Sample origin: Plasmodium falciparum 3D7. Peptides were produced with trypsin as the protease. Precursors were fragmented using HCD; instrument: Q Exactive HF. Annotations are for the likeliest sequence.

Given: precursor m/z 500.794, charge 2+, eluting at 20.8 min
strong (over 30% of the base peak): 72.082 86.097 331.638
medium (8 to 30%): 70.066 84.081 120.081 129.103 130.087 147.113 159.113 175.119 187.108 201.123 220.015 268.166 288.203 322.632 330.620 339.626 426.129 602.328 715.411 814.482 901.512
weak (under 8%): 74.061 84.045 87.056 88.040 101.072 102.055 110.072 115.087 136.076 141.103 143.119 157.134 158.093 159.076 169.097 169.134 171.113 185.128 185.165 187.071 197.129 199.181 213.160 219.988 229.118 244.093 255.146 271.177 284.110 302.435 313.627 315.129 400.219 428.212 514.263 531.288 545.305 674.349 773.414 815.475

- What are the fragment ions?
  175.119: y1 +R, 288.203: y2 +L, 531.288: y4 +NE, 602.328: y5 +A, 715.411: y6 +L, 814.482: y7 +V, 901.512: y8 +S, 187.108: b2 +VS, 158.093: y1-NH3, 271.177: y2-NH3, 400.219: y3-NH3, 514.263: y4-NH3, 169.097: b2-H2O, 268.166: b3-H2O, 159.113: a2, 157.134: internal-LA-CO, 185.128: internal-LA, 185.165: internal-VL-CO, 213.160: internal-VL, 244.093: internal-NE, 315.129: internal-ANE, 428.212: internal-LANE, 72.082: imm. V, 84.045: imm. E-H2O, 86.097: imm. L/I, 87.056: imm. N, 102.055: imm. E

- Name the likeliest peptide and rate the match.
  1. VSVLANELR, 99%

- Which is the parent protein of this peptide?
  Translation elongation factor P/YeiP central domain-containing protein (PF3D7_0913400, Q8I318), residues 31 to 39.